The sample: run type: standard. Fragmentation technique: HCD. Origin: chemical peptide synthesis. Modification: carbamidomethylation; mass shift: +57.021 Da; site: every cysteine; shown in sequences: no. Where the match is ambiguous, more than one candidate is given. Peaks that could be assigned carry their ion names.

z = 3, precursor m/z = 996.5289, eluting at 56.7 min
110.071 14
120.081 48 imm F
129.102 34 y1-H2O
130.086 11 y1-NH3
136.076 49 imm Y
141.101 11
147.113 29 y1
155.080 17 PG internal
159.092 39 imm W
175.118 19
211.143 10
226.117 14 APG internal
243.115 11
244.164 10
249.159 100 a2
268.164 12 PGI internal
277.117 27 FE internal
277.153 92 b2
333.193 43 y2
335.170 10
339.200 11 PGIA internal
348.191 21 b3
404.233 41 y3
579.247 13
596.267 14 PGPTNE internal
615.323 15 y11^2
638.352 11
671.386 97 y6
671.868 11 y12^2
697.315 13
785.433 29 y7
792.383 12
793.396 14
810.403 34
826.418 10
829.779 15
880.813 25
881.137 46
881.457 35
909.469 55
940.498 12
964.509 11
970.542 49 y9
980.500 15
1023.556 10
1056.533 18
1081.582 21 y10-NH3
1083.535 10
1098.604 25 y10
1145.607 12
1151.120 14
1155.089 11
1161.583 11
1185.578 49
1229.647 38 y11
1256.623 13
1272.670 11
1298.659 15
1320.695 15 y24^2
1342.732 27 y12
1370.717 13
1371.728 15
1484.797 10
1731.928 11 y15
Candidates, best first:
* LYAPGPTNETLVFEILMQGKNPGIAWK [fairly confident, 90%]
Modified residues: none
Explained intensity: 60%
Stretches of unproven order: L1-Y2, P4-V12, F13-I15, G19-K20, P22-I24